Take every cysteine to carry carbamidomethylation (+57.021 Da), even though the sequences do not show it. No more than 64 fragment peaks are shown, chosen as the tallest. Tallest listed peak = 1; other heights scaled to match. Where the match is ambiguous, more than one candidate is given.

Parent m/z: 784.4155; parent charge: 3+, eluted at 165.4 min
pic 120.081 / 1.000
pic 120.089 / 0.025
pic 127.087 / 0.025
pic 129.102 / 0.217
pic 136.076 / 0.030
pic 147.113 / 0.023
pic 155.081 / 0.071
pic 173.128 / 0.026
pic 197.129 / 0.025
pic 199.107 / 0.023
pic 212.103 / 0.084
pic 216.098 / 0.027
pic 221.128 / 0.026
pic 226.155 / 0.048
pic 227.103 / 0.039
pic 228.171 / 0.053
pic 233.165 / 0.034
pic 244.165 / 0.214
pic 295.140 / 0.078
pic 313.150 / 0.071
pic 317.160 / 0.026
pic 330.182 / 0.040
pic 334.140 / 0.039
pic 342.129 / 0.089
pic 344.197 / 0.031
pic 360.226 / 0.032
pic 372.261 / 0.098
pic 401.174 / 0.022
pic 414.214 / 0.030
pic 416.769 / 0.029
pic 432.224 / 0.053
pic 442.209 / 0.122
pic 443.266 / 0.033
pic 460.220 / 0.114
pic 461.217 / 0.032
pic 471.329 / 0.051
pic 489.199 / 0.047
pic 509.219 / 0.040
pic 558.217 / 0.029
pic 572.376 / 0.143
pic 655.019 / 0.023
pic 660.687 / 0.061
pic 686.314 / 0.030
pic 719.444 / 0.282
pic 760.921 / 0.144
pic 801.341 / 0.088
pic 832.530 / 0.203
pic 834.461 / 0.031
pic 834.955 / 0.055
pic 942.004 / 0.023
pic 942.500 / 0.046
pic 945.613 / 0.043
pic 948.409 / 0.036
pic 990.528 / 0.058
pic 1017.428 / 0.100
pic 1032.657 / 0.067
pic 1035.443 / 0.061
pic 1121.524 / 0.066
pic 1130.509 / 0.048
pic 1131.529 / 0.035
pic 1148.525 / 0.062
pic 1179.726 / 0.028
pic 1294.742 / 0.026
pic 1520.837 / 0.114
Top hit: (-17.03)-QLFPGGTFPEDFSILFTVKPK - almost certain
Theoretical neutral mass: 2350.2249 Da
Precursor error: -0.1 ppm
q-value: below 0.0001
Measured neutral mass: 2350.225 Da
Stretches of unproven order: Q1-F3, G5-T7, P9-E10, D11-S13
Ion assignments: 120.081 (immonium F), 127.087 (int(PG-CO)), 129.102 (y1-H2O), 147.113 (y1), 155.081 (int(PG)), 197.129 (a2), 199.107 (int(PE-CO)), 212.103 (int(PGG)), 216.098 (int(GGT)), 226.155 (y2-H2O), 227.103 (int(PE)), 228.171 (int(VK)), 244.165 (y2), 313.150 (int(PGGT)), 342.129 (int(PED)), 344.197 (a3), 360.226 (y6^2), 372.261 (y3), 416.769 (y7^2), 460.220 (int(PGGTF)), 471.329 (y4), 489.199 (int(FPED)), 572.376 (y5), 660.687 (y18^3), 719.444 (y6), 760.921 (y13^2), 832.530 (y7), 834.461 (y14^2), 834.955 (y14^2 13C), 942.004 (y17^2), 942.500 (y17^2 13C), 945.613 (y8), 990.528 (y18^2), 1294.742 (y11), 1520.837 (y13)

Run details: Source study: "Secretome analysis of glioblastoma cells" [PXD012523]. The origin of the sample is Homo sapiens. Recorded for this sample: strain: LN308 glioblastoma cell line; material: conditioned medium (secretome); medium: serum-free DMEM; extract: ethanol-precipitated proteins, tryptic digest. Protease used: trypsin. Instrument and fragmentation method: Q Exactive, HCD.